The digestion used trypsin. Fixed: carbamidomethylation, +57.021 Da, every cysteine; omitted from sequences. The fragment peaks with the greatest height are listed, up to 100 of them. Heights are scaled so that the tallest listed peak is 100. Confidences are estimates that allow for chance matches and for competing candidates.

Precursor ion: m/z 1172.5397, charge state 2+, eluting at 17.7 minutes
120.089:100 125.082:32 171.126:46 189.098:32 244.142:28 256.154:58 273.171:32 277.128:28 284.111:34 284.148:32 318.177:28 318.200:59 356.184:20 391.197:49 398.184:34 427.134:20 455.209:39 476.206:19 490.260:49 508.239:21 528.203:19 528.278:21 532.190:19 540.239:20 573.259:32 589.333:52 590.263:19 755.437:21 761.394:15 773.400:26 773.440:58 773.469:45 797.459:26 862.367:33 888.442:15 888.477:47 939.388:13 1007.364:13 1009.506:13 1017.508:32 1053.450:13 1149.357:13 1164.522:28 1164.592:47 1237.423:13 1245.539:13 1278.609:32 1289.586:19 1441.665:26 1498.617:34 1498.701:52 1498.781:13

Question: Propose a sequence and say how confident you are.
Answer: VAFMPWNGYNFEDAIVVSER
Est. probability: 0.99

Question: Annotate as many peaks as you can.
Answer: 318.177 b3; 391.197 y3; 490.260 y4; 589.333 y5; 755.437 y7-H2O; 773.440 y7; 888.477 y8; 1017.508 y9; 1164.592 y10; 1278.609 y11; 1441.665 y12; 1498.701 y13

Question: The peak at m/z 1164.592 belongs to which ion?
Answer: At m/z 1164.592: y10, corresponding to the last 10 residues (FEDAIVVSER), charge 1+.

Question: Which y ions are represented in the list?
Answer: y3, y4, y5, y7, y8, y9, y10, y11, y12 and y13.

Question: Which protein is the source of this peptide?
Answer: Bifunctional DNA-directed RNA polymerase subunit beta-beta' (rpoBC, Q9ZK23, Helicobacter pylori), residues 812 to 831.

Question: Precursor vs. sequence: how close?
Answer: Error in ppm: -14.7 (calculated m/z 1172.5570).